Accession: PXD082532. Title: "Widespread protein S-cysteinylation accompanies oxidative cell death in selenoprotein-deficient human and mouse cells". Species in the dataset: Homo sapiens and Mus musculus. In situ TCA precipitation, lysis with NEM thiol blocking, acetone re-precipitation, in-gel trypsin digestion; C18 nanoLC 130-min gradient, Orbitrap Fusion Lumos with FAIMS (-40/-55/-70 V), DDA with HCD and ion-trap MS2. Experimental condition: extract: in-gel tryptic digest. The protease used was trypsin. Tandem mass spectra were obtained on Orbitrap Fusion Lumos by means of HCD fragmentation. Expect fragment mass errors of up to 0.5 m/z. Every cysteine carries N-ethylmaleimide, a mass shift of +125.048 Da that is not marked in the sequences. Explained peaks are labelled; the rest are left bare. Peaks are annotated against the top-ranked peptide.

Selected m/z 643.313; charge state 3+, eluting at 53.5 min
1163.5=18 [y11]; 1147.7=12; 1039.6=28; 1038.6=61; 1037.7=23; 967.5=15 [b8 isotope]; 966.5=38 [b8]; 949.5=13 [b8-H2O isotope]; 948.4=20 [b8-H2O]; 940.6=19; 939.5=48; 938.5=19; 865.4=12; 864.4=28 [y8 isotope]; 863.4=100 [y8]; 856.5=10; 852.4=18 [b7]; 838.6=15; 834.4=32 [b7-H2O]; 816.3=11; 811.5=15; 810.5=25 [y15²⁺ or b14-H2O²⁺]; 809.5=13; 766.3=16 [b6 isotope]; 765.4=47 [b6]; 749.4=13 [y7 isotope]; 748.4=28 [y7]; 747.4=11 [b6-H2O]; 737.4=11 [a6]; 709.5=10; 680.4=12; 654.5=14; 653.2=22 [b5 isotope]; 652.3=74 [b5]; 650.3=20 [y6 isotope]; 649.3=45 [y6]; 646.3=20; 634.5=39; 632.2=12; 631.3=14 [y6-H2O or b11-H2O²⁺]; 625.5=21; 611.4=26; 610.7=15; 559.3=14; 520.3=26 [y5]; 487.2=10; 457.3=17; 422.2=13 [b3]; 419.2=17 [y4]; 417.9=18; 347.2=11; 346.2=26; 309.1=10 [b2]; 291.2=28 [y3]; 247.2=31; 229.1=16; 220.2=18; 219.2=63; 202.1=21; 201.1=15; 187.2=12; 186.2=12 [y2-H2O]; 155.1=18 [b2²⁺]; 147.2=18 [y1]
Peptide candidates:
#1 (+42.01)-HELTEISNVDVETQSGK (confidence 80%)
Measured neutral mass: 1926.917 Da